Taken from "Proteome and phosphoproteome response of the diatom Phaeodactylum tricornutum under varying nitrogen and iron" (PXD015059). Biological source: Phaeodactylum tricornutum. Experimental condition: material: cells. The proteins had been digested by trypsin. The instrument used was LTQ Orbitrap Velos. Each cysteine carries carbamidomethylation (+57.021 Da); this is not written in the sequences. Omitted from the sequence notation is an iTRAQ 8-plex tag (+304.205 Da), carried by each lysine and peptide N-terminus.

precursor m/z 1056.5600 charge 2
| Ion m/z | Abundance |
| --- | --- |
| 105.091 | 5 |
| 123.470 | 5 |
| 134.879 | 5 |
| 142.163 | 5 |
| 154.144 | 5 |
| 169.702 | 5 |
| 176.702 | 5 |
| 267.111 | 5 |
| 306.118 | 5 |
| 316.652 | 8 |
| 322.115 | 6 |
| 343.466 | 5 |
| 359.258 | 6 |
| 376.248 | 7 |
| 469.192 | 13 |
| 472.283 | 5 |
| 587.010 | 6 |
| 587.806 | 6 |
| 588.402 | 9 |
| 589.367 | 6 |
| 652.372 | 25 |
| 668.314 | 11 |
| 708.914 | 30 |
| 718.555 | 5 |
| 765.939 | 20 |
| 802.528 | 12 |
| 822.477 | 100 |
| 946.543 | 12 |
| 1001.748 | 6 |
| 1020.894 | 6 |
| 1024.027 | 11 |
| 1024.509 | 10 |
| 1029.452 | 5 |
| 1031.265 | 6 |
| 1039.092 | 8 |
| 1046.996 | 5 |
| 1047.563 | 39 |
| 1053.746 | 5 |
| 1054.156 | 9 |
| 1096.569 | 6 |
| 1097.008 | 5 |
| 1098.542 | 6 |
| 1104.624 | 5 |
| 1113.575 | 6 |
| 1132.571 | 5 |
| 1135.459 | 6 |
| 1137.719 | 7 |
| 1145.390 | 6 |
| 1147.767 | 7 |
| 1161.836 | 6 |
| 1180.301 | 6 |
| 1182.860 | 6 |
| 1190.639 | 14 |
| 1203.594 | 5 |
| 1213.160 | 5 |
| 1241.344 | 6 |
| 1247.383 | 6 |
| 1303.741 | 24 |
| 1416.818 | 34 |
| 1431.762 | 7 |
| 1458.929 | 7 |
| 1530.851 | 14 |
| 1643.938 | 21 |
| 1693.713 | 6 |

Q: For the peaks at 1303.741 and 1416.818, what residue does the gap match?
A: Spacing 113.077 -> leucine or isoleucine (L/I), residue mass 113.084.

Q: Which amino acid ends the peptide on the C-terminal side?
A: That is serine (S).

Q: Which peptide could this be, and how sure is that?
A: AIVTLSEGDIINLFTDS
Conf.: 90%

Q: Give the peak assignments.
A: parent-H2O(2+) = 1047.563; b11 = 1416.818; b10 = 1303.741; b13 = 1643.938; b12 = 1530.851; b9 = 1190.639; y4 = 469.192; b5 = 802.528; b3 = 588.402; b1 = 376.248